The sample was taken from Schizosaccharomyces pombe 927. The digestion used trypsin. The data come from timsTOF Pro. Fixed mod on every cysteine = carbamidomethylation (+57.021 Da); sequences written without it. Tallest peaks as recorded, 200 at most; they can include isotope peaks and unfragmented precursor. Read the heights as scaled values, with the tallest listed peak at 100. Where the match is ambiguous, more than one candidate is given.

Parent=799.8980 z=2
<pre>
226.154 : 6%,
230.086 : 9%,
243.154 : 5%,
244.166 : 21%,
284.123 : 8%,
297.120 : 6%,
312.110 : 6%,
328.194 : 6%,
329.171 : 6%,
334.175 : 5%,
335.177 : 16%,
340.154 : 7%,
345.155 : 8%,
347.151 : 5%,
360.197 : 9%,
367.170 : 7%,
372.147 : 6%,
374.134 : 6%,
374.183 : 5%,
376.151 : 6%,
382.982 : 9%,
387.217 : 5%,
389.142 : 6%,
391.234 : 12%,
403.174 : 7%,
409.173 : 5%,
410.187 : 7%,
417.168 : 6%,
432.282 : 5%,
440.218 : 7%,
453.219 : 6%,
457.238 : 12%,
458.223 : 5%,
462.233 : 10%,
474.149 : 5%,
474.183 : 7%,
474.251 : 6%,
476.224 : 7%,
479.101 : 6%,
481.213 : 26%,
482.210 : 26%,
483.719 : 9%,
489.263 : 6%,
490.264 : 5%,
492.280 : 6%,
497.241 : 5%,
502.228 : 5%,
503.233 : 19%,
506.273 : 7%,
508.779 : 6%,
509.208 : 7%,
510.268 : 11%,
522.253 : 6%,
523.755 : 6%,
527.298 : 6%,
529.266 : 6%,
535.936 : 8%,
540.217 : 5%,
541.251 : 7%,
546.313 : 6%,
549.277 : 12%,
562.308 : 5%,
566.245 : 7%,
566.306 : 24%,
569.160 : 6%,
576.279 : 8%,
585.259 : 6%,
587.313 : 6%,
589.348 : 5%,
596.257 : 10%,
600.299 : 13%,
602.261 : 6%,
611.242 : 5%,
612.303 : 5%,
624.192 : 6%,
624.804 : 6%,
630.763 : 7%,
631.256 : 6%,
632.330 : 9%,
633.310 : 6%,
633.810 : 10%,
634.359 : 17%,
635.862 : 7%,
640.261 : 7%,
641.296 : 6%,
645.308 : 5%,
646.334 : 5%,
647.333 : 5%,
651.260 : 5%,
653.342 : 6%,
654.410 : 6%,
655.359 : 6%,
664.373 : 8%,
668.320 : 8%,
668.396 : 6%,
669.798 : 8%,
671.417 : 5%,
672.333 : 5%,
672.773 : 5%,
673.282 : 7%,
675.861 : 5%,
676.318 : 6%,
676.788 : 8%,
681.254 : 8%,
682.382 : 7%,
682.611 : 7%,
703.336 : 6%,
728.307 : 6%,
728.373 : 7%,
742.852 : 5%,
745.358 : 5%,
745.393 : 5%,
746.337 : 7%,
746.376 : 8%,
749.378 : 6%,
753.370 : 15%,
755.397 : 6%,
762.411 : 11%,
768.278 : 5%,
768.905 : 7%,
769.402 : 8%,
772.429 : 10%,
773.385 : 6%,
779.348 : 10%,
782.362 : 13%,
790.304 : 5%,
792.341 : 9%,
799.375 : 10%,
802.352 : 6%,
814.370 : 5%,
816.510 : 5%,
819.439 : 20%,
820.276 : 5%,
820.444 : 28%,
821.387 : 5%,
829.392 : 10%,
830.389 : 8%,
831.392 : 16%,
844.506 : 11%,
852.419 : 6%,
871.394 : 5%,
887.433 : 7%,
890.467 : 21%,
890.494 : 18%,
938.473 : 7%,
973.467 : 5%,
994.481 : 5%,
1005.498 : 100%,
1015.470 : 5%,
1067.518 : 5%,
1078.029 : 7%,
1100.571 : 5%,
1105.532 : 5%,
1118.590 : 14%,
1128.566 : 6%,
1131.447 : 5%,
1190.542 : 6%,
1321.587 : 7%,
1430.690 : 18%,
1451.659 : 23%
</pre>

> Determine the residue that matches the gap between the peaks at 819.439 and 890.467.
The spacing of 71.028 matches alanine (A), whose residue mass is 71.037.

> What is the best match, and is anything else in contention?
LGYM[Oxidation]IDAGQAATFPK (prob. 99%)

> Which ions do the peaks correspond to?
| m/z | ion |
|---|---|
| 226.154 | y2-H2O |
| 244.166 | y2 |
| 334.175 | b3 |
| 376.151 | internal-M[Oxidation]ID |
| 391.234 | y3 |
| 453.219 | a4 |
| 481.213 | b4 |
| 492.280 | y4 |
| 576.279 | b5-H2O |
| 624.804 | y12-NH3^2+ |
| 633.310 | y12^2+ |
| 634.359 | y6 |
| 745.393 | y7-NH3 |
| 762.411 | y7 |
| 773.385 | b8-CH4SO |
| 819.439 | y8 |
| 890.467 | y9 |
| 1005.498 | y10 |
| 1100.571 | y11-H2O |
| 1118.590 | y11 |
| 1190.542 | b12-H2O |

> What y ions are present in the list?
y2, y3, y4, y6, y7, y8, y9, y10, y11 and y12.

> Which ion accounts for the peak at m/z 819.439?
The m/z 819.439 peak is y8, meaning the last 8 residues (GQAATFPK), charge 1+.

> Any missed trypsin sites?
None were missed.